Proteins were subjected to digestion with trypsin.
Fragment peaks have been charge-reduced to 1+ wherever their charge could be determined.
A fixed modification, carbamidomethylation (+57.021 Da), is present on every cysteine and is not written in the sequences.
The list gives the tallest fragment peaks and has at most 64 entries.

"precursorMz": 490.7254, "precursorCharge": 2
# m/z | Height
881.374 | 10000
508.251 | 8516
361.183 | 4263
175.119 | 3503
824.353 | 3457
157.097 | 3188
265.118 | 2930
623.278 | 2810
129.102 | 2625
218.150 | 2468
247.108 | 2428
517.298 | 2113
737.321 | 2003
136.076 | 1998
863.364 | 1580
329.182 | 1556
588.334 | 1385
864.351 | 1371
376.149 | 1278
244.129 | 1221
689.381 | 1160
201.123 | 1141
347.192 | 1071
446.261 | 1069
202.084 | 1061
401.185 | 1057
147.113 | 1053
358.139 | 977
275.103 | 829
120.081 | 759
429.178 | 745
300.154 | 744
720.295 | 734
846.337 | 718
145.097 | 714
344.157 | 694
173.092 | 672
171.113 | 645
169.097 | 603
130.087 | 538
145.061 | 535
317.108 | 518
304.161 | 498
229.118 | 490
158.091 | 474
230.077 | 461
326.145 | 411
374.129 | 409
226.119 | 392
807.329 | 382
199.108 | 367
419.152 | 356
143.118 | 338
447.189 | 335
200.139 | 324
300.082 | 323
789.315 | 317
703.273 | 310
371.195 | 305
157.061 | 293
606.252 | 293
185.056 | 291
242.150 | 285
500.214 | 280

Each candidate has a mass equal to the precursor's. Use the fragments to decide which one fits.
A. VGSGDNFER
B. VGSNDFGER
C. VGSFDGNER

VGSNDFGER, option B.

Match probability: 99%
Peak identities:
- Imm-F, 120.081
- a2, 129.102
- int GS, 145.061
- b2, 157.097
- y1-NH3, 158.091
- y1, 175.119
- int SN, 202.084
- b3-H2O, 226.119
- int ND, 230.077
- b3, 244.129
- y2, 304.161
- int SND, 317.108
- y3-NH3, 344.157
- y3, 361.183
- int GSND, 374.129
- y4, 508.251
- y5-NH3, 606.252
- y5, 623.278
- y6-NH3, 720.295
- y6, 737.321
- y7-NH3, 807.329
- y7, 824.353
- y8-H2O, 863.364
- y8-NH3, 864.351
- y8, 881.374